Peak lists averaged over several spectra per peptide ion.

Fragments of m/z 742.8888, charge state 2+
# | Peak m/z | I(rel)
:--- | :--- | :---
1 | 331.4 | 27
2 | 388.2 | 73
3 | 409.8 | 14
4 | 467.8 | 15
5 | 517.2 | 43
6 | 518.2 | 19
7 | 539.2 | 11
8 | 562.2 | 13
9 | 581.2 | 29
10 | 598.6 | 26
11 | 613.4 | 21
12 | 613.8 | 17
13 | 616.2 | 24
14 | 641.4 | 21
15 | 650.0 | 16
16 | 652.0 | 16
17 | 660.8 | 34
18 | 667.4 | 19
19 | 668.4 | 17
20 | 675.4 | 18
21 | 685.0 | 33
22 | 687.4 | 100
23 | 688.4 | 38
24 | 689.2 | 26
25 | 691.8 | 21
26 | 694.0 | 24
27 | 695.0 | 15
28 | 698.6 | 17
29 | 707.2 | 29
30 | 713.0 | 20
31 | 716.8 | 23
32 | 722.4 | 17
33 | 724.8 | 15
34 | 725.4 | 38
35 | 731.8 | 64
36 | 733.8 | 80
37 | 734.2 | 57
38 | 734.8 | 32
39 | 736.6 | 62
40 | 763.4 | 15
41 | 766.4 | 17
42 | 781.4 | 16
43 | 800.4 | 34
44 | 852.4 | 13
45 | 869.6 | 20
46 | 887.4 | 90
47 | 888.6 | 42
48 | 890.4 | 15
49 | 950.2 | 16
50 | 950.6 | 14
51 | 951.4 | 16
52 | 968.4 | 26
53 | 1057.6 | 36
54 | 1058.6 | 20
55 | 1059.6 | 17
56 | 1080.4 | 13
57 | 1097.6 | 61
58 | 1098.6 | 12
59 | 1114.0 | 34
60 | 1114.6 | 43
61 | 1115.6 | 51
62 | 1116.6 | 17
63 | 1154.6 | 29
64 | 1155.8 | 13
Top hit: NAGQGGLSLAVEGPSK, probability 0.99
Modifications: none | Cleavages seen: 9 of 15
Labelled peaks: 388.2 y4, 517.2 y5, 518.2 y5 iso1, 581.2 b7-NH3, 616.2 y6, 667.4 b8-H2O, 687.4 y7, 688.4 y7 iso1, 733.8 precursor-H2O++, 781.4 b9-NH3, 800.4 y8, 852.4 b10-NH3, 887.4 y9, 888.6 y9 iso1, 951.4 b11-NH3, 968.4 b11, 1057.6 y11, 1058.6 y11 iso1, 1097.6 b12, 1098.6 b12 iso1, 1114.6 y12, 1154.6 b13

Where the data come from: Species of origin: Danio rerio. Precursors were fragmented using CID. MS2 resolution: low (0.5 m/z tolerance).